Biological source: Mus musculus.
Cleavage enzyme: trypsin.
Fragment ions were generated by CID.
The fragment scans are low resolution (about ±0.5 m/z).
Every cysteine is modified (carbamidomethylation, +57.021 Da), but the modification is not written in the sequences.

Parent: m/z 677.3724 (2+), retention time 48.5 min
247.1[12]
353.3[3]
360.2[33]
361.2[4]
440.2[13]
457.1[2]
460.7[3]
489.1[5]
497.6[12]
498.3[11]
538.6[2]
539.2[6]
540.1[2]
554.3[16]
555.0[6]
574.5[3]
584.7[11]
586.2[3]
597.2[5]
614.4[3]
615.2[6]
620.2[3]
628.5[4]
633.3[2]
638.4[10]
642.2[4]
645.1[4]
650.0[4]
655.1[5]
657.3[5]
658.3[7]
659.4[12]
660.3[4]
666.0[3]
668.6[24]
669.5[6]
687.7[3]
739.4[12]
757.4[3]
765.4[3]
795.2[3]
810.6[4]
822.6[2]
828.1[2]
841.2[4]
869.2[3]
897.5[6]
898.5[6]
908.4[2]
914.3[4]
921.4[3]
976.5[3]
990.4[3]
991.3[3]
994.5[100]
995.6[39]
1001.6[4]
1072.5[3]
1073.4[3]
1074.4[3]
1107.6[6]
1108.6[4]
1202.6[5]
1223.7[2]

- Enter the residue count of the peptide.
  Peptide length = 13 residues.

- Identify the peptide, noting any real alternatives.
  #1 MDLPSATVVSTVK[Label:13C(6)] | firm

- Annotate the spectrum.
  247.1	b2
353.3	y3
360.2	b3
361.2	b3 iso1
440.2	y4
497.6	y10++
539.2	y5
540.1	y5 iso1
554.3	y11++
597.2	b6-H2O
615.2	b6
638.4	y6
668.6	p-H2O++
739.4	y7
810.6	y8
897.5	y9
976.5	y10-H2O
994.5	y10
995.6	y10 iso1
1107.6	y11
1108.6	y11 iso1